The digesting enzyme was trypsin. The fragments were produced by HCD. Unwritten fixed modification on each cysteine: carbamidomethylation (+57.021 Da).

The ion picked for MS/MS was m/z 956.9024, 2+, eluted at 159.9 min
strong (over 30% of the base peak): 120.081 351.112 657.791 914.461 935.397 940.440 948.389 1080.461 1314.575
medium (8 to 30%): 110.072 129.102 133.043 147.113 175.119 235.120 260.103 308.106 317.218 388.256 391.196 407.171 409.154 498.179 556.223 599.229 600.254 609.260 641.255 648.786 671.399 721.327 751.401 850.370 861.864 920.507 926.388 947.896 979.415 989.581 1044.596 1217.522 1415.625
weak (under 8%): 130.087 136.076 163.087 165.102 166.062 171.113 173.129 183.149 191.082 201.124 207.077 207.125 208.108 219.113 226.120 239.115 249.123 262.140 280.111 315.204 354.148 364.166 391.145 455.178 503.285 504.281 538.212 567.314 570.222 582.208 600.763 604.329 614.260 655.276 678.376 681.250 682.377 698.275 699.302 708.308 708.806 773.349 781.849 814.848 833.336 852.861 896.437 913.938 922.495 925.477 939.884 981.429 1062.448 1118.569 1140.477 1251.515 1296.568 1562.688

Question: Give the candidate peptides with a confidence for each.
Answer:
* [Carbamyl]-FCFTPHTEEGCLSER (0.99)

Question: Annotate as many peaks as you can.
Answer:
  1314.575 y11
  657.791 y11^2
  351.112 b2
  120.081 immonium F
  1080.461 y9
  948.389 precursor-NH3^2
  235.120 internal PH
  308.106 internal CF
  979.415 y8
  175.119 y1
  609.260 y10^2
  721.327 y6
  133.043 immonium C(cam)
  648.786 y11-H2O^2
  861.864 y14^2
  850.370 y7
  409.154 internal CFT
  1415.625 y12
  1217.522 y10
  947.896 precursor-H2O^2
  110.072 immonium H
  498.179 b3
  599.229 b4
  391.196 y3
  600.254 y10-H2O^2
  249.123 internal FT
  708.806 y12^2 isotope
  1062.448 y9-H2O
  708.308 y12^2
  1296.568 y11-H2O
  191.082 b1
  280.111 internal CF-CO
  391.145 internal CFT-H2O
  833.336 b6
  852.861 y14-H2O^2
  1562.688 y13
  781.849 y13^2
  699.302 y12-H2O^2
  207.125 internal PH-CO
  504.281 y4
  239.115 internal HT
  163.087 a1
  201.124 internal LS
  173.129 internal LS-CO

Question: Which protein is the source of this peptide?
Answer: Fatty acid synthase (FASN, P49327), residues 1117 to 1131.

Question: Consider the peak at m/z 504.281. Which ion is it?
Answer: You are looking at y4 at m/z 504.281, which corresponds to the last 4 residues (LSER), charge 1+.

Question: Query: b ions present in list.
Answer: b1, b2, b3, b4 and b6.

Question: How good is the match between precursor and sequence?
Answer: The error is +1.2 ppm relative to the theoretical m/z of 956.9013.